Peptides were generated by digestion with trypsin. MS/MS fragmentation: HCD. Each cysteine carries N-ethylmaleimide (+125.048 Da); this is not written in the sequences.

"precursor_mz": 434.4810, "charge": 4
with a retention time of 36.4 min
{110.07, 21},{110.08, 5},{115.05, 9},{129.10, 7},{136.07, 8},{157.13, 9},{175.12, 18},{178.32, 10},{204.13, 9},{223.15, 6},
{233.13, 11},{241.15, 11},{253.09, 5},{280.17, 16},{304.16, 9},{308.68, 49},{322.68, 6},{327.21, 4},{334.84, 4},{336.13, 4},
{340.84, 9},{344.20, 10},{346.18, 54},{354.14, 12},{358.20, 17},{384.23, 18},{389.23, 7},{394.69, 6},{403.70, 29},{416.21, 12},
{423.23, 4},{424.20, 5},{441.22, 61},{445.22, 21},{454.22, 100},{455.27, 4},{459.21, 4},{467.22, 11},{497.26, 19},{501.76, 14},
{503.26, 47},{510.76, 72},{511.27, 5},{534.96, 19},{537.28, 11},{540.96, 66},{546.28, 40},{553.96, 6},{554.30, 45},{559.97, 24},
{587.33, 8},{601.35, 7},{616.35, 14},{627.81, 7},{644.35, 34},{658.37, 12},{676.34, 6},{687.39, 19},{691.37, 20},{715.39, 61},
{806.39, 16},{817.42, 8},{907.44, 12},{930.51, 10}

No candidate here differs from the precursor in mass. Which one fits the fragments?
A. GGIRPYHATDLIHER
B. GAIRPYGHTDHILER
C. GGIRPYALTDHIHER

Option C.

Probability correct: 99%
Fragment ions:
110.07,immonium H
115.05,b2
136.07,immonium Y
175.12,y1
241.15,b5++
253.09,int DH
304.16,y2
322.68,b6++
327.21,int GIR
336.13,int TDH-H2O
340.84,y8+++
346.18,y5++
354.14,int TDH
358.20,b7++
384.23,b4
394.69,y6-H2O++
403.70,y6++
424.20,y3-NH3
441.22,y3
445.22,y7-H2O++
454.22,y7++
467.22,int LTDH
501.76,y8-H2O++
503.26,y12+++
510.76,y8++
537.28,y4-NH3
540.96,y13+++
546.28,y9++
554.30,y4
559.97,y14+++
616.35,a6
627.81,y10++
644.35,b6
676.34,y11++
687.39,a7
691.37,y5
715.39,b7
806.39,y6
907.44,y7